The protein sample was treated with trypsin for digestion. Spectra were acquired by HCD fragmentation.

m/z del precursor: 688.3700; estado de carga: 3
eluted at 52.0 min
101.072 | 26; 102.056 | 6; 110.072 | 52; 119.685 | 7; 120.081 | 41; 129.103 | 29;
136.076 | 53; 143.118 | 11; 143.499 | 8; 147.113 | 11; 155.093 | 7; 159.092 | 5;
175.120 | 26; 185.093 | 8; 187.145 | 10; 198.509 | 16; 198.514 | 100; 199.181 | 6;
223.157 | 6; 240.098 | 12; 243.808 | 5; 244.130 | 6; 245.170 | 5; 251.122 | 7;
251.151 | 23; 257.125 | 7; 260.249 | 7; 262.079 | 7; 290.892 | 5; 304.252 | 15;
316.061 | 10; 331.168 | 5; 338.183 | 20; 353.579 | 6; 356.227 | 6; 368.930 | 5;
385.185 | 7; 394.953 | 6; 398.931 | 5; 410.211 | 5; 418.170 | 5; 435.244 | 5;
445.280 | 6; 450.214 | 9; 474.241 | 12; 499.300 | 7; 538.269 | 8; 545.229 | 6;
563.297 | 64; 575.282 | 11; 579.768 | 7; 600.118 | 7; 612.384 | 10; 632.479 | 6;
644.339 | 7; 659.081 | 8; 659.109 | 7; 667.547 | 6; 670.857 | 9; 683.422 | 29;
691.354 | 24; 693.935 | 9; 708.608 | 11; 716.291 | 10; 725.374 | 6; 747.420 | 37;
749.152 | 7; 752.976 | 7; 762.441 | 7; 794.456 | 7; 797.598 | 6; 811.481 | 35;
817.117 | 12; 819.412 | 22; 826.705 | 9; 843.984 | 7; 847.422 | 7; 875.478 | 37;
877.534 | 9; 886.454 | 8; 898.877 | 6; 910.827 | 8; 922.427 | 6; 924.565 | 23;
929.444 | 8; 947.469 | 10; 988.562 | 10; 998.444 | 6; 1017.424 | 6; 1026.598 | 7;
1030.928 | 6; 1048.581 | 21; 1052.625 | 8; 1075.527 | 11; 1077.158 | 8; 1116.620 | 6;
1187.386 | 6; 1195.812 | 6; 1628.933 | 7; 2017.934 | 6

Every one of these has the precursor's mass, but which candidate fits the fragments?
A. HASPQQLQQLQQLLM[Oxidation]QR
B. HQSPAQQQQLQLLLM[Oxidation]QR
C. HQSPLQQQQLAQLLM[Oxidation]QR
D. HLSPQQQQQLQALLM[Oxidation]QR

HLSPQQQQQLQALLM[Oxidation]QR, listed as D. For the b and y ions, the match counts are 3 for A, 3 for B, 13 for C and 16 for D.

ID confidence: 0.99
Identified fragments: 101.072 is imm Q, 110.072 is imm H, 175.120 is y1, 223.157 is a2, 251.151 is b2, 338.183 is b3, 385.185 is internal QQQ, 410.211 is b7++, 450.214 is y3, 474.241 is b8++, 499.300 is y4-CH4SO, 538.269 is b9++, 563.297 is b5, 612.384 is y5-CH4SO, 683.422 is y6-CH4SO, 691.354 is b6, 747.420 is y6, 811.481 is y7-CH4SO, 819.412 is b7, 875.478 is y7, 924.565 is y8-CH4SO, 947.469 is b8, 988.562 is y8, 1052.625 is y9-CH4SO, 1075.527 is b9, 1116.620 is y9